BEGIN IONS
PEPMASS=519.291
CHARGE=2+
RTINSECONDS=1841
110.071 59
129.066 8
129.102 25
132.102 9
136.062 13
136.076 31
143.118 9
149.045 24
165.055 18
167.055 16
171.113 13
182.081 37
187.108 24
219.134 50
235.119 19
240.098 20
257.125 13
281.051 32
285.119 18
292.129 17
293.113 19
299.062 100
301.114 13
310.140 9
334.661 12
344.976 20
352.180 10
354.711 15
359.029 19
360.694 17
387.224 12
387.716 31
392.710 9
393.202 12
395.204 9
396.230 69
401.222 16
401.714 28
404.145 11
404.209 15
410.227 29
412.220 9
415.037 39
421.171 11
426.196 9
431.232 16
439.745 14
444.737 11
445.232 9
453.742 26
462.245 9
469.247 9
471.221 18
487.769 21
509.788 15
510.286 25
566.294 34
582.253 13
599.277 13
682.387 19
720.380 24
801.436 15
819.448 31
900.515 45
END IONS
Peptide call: HPKTQQVSL [0.99]
PTMs: none; Calculated monoisotopic mass: 1036.5665 Da; Matched intensity: 32%; Bond coverage: 5 of 8; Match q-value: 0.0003; Protein: Ferredoxin-fold anticodon-binding domain-containing protein 1 (FDXACB1, Q9BRP7); Position in protein: 578-586; Protein's organism: Homo sapiens; Neutral mass: 1036.567 Da; Residues whose order the peaks leave open: K3-Q6
Peak annotations: 110.071 -> imm(H); 219.134 -> y2; 900.515 -> y8; 819.448 -> b7; 410.227 -> b7++; 401.714 -> b7-NH3++; 453.742 -> b8++; 510.286 -> precursor-H2O++; 720.380 -> b6; 682.387 -> PKTQQV internal; 235.119 -> b2; 360.694 -> b6++; 401.222 -> b7-H2O++; 801.436 -> b7-H2O; 444.737 -> b8-H2O++; 352.180 -> b6-NH3++; 132.102 -> y1; 445.232 -> b8-NH3++

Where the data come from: Origin (species): Homo sapiens. Experimental condition: extract: HLA-I bound peptides (immunoprecipitation). The peptides went into the measurement without being digested by a protease. Note that the data were acquired on Orbitrap Fusion Lumos with HCD fragmentation.